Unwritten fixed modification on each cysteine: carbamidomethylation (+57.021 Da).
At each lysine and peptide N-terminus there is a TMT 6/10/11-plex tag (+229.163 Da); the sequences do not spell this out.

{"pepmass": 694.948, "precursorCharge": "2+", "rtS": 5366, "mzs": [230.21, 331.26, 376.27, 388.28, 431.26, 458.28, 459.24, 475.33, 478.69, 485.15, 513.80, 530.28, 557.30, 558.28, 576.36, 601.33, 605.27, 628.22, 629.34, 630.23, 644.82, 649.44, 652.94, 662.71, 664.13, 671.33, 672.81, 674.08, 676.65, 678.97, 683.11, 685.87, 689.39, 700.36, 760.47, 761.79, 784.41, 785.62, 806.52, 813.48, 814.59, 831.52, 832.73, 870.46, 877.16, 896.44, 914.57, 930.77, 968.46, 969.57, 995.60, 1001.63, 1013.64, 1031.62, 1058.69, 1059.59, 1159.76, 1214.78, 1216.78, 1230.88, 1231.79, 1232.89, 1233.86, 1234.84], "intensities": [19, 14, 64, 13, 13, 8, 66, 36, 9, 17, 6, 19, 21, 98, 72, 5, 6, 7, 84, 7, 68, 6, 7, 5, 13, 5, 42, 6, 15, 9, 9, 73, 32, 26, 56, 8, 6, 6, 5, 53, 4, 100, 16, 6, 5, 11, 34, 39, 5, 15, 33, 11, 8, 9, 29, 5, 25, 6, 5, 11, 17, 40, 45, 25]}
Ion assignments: b1+ = 331.26 | y1+ = 376.27 | b2+ = 388.28 | a3+ = 431.26 | y2-NH3+ = 458.28 | b3+ = 459.24 | y2+ = 475.33 | a4+ = 530.28 | b4+ = 558.28 | y3+ = 576.36 | a5+ = 601.33 | b5+ = 629.34 | b5+ iso1 = 630.23 | precursor-H2O++ = 685.87 | y4+ = 689.39 | b6+ = 700.36 | y5+ = 760.47 | b7+ = 813.48 | y6+ = 831.52 | b8-H2O+ = 896.44 | b8+ = 914.57 | y7+ = 930.77 | b9-H2O+ = 995.60 | y8+ = 1001.63 | b9+ = 1013.64 | y9+ = 1058.69 | y9+ iso1 = 1059.59
First choice: TGAVAALTVK - almost certain
Elemental formula: C57[13C]8H115N13[15N]2O17
Monoisotopic mass: 1387.8804 Da
Explained intensity: 66%
Backbone bonds with an ion: 9 of 9
From protein: Ornithine cyclodeaminase (PAPYR_8564, A0ABQ8UAD1)
Location: 120-129
Organism: Paratrimastix pyriformis
Precursor neutral mass: 1387.881 Da

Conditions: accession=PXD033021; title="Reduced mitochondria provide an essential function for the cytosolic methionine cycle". Taxon: Paratrimastix pyriformis. Conditions of this sample: material: cells; tmt channels: differential centrifugation subcellular fractions (LOPIT). Digestion protease: trypsin. For these measurements the instrument was Orbitrap Fusion and fragmentation was done by CID. Expect fragment mass errors of up to 0.5 m/z.